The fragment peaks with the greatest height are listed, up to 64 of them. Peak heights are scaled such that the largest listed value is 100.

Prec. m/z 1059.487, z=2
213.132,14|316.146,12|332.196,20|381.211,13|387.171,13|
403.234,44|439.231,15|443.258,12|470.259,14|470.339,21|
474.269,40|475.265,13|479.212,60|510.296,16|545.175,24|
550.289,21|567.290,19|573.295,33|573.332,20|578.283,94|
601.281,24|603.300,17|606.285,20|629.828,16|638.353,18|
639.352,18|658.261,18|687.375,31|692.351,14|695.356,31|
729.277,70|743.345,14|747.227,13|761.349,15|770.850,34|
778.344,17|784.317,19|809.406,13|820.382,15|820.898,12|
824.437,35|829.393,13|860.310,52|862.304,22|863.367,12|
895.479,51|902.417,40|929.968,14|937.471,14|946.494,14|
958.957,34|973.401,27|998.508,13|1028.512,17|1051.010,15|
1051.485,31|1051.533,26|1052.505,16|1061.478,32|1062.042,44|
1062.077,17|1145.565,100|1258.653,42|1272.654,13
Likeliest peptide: SDIYVC[Trioxidation]MISYAHNVAAQGK
Match confidence: 0.90
Calculated mass: 2116.9558 Da
Bond coverage: 13 of 18
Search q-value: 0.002
Identified fragments: 316.146 is b_3 | 332.196 is y_3 | 403.234 is y_4 | 474.269 is y_5 | 479.212 is b_4 | 545.175 is int(YVC[Trioxidation]M) | 550.289 is a_5 | 573.295 is y_11++ | 573.332 is y_6 | 578.283 is b_5 | 629.828 is y_12++ | 687.375 is y_7 | 695.356 is y_13++ | 729.277 is b_6 | 770.850 is y_14++ | 820.382 is y_15++ | 824.437 is y_8 | 860.310 is b_7 | 895.479 is y_9 | 973.401 is b_8 | 1145.565 is y_11 | 1258.653 is y_12

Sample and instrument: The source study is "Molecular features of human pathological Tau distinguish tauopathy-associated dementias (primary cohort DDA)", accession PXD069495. The sample material stems from Homo sapiens. Recorded for this sample: material: cerebral cortex; clinical group: chronic traumatic encephalopathy; extract: sarkosyl-insoluble fraction. The proteins were cleaved with trypsin. Source instrument: timsTOF Pro.